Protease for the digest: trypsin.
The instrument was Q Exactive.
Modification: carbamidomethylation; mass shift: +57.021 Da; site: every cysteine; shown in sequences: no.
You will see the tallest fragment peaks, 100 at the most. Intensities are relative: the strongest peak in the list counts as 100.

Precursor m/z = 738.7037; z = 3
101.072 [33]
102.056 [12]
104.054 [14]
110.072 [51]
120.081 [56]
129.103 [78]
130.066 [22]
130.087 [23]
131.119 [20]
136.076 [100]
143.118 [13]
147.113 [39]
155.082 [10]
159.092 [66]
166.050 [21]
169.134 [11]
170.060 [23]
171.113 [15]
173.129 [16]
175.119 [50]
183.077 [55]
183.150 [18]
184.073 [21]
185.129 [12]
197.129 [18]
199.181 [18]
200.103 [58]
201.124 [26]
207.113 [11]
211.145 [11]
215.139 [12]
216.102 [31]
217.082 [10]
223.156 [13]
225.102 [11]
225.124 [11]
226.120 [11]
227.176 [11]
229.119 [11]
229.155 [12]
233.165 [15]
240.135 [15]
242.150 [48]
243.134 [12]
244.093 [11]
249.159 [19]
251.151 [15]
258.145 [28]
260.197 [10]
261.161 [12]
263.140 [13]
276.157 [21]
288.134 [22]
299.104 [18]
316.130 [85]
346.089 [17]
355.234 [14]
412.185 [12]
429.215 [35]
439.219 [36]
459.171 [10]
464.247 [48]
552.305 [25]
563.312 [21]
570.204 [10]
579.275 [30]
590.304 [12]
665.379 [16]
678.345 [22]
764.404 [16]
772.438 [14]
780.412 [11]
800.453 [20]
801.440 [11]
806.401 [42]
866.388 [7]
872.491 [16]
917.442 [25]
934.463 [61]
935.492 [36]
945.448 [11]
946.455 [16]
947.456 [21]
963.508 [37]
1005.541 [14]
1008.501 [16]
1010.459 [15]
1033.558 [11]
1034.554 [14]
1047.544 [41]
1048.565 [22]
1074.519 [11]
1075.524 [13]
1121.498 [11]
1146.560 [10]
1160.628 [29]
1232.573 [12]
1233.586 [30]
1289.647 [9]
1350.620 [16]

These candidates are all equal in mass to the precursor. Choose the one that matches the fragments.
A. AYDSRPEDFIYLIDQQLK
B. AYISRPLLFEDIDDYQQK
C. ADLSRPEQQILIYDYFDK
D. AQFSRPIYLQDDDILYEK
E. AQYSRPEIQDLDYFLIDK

AQFSRPIYLQDDDILYEK (D).

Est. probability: 99%
Explained peaks: 101.072 is imm. Q, 102.056 is imm. E, 120.081 is imm. F, 129.103 is y1-H2O, 130.066 is y2-NH3^2, 130.087 is y1-NH3, 136.076 is imm. Y, 147.113 is y1, 183.077 is b2-NH3, 200.103 is b2, 258.145 is y2-H2O, 276.157 is y2, 346.089 is int. DDD, 439.219 is y3, 459.171 is int. DDDI, 552.305 is y4, 590.304 is b5, 665.379 is y5, 780.412 is y6, 800.453 is b7, 934.463 is y15^2, 963.508 is b8, 1010.459 is y8, 1121.498 is y9-NH3, 1233.586 is y10-H2O